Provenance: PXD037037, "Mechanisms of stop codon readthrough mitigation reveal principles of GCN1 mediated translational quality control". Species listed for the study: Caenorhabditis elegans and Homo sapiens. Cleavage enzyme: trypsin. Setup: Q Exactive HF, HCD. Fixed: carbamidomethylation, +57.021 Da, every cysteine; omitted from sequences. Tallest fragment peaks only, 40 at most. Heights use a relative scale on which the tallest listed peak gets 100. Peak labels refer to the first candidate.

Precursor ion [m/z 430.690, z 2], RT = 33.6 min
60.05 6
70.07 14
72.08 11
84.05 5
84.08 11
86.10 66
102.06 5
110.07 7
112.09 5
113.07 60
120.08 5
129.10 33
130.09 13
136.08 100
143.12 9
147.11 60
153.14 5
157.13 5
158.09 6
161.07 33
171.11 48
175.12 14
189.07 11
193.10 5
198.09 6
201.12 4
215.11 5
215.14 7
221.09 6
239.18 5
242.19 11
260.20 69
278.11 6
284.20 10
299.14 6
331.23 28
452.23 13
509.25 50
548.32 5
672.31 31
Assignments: 175.12 -> y1, 452.23 -> y4, 509.25 -> y5, 672.31 -> y6, 189.07 -> b2, 158.09 -> y1-17, 215.11 -> y2-17, 161.07 -> a2, 278.11 -> int. YGG, 112.09 -> imm. R-17, 136.08 -> imm. Y
Call: GMYGGYGR (0.98)
Modifications: none
Bonds covered: 4 of 7
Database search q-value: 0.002
Measured neutral mass: 859.365 Da
Residues whose order the peaks leave open: G1-M2, G5-G7